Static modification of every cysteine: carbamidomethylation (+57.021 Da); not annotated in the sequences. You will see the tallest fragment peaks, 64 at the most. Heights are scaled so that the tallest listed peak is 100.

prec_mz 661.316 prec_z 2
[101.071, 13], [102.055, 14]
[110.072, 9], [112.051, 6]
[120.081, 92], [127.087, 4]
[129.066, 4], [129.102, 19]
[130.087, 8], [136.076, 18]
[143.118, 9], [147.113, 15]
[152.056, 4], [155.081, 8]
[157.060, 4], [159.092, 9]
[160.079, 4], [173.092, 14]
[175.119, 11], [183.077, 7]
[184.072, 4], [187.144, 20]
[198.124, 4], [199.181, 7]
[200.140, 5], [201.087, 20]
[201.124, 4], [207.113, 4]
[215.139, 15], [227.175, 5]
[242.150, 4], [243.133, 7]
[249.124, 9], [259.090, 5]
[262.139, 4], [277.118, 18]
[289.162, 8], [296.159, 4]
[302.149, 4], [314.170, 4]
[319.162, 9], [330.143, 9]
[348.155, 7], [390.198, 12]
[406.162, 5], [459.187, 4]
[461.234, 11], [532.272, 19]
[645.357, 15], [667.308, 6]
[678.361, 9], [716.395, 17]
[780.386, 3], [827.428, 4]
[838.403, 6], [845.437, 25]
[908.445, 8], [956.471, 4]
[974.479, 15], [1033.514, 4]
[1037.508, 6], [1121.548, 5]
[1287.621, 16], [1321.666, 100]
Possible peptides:
1. EAFQ[Deamidated]EALAAAGDK, near certain, 99%
Formula: C57H88N14O22; Theoretical neutral mass: 1320.6198 Da; Species: Mus musculus; Residues whose order the peaks leave open: E1-A2
Fragment assignments:
[101.071, 13] "int AG-CO", [102.055, 14] "a1+"
[110.072, 9] "?", [112.051, 6] "?"
[120.081, 92] "imm. F", [127.087, 4] "?"
[129.066, 4] "int AG", [129.102, 19] "y1-H2O+"
[130.087, 8] "y1-NH3+", [136.076, 18] "?"
[143.118, 9] "?", [147.113, 15] "y1+"
[152.056, 4] "?", [155.081, 8] "?"
[157.060, 4] "?", [159.092, 9] "?"
[160.079, 4] "?", [173.092, 14] "a2+"
[175.119, 11] "?", [183.077, 7] "b2-H2O+"
[184.072, 4] "?", [187.144, 20] "?"
[198.124, 4] "?", [199.181, 7] "?"
[200.140, 5] "?", [201.087, 20] "b2+"
[201.124, 4] "?", [207.113, 4] "?"
[215.139, 15] "?", [227.175, 5] "?"
[242.150, 4] "?", [243.133, 7] "?"
[249.124, 9] "int FQ[Deamidated]-CO", [259.090, 5] "int Q[Deamidated]E"
[262.139, 4] "y2+", [277.118, 18] "int FQ[Deamidated]"
[289.162, 8] "?", [296.159, 4] "int EAL-H2O"
[302.149, 4] "?", [314.170, 4] "int EAL"
[319.162, 9] "y3+", [330.143, 9] "b3-H2O+"
[348.155, 7] "b3+", [390.198, 12] "y4+"
[406.162, 5] "int FQ[Deamidated]E", [459.187, 4] "b4-H2O+"
[461.234, 11] "y5+", [532.272, 19] "y6+"
[645.357, 15] "y7+", [667.308, 6] "?"
[678.361, 9] "?", [716.395, 17] "y8+"
[780.386, 3] "?", [827.428, 4] "y9-H2O+"
[838.403, 6] "?", [845.437, 25] "y9+"
[908.445, 8] "?", [956.471, 4] "y10-H2O+"
[974.479, 15] "y10+", [1033.514, 4] "?"
[1037.508, 6] "?", [1121.548, 5] "y11+"
[1287.621, 16] "?", [1321.666, 100] "?"

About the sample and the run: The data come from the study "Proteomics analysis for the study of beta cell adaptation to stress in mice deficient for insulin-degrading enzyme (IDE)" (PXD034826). Organism of origin: Mus musculus. Islets (~100 per mouse) lysed in RIPA, ethanol-precipitated, reduced/alkylated (TCEP/CAA), trypsin digested; nanoLC on 50 cm C18 column, 180 min gradient, Q Exactive Plus, top-10 data-dependent HCD, triplicate injections. Sample conditions: strain: NOD; material: pancreatic islets. Protease for the digest: trypsin. Fragments with a clear isotope pattern were recalculated as singly charged ions.